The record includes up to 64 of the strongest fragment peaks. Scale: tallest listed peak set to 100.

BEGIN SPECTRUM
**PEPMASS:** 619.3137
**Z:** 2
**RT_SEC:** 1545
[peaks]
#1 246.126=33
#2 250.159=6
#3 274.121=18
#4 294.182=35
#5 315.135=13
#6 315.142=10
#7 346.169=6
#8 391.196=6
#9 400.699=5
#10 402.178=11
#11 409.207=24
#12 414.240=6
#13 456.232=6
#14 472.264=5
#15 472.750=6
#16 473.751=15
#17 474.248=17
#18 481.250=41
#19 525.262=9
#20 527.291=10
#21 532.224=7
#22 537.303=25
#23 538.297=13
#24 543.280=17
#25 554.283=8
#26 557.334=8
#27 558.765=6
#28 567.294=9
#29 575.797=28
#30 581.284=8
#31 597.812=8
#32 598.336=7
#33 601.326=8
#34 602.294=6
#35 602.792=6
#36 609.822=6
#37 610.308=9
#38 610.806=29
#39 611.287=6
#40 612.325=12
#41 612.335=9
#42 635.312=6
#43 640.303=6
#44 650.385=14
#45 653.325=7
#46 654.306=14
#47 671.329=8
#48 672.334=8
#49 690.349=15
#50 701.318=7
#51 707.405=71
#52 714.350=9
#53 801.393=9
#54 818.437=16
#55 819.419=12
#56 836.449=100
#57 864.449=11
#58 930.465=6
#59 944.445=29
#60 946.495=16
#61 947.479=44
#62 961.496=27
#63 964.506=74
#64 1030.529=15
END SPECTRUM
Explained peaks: y2+ +FK 294.182 | y3+ +D 409.207 | y4+ +K 537.303 | y5+ +L 650.385 | y6+ +G 707.405 | y7+ +E 836.449 | y8+ +Q 964.506 | y9++ +W 575.797 | b2+ +SW 274.121 | b3+ +Q 402.178 | b6+ +EGL 701.318 | b8+ +KD 944.445 | y3-H2O+ 391.196 | y7-H2O+ 818.437 | y7-NH3+ 819.419 | y8-H2O+ 946.495 | y8-NH3+ 947.479 | y8-H2O++ 473.751 | y8-NH3++ 474.248 | a2+ 246.126 | parent-H2O++ 610.308 | parent-NH3++ 610.806 | int WQ 315.142
Proposed peptide: SWQEGLKDFK
Estimated probability: 99%
PTMs: none
Formula: C57H84N14O17
Calculated mass: 1236.6139 Da
Mass error: -0.8 ppm
Share of listed intensity explained: 62%
Cleavages seen: 8 of 9
Neutral mass: 1236.613 Da
Stretches of unproven order: F9-K10

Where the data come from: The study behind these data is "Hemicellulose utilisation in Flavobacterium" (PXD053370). Organism: Flavobacterium sp. F52. Conditions of this sample: strain: DSM2064 (UW101); material: whole cells; medium: minimal A medium with xyloglucan. Digestion enzyme: trypsin. Analysis was carried out on Orbitrap Fusion.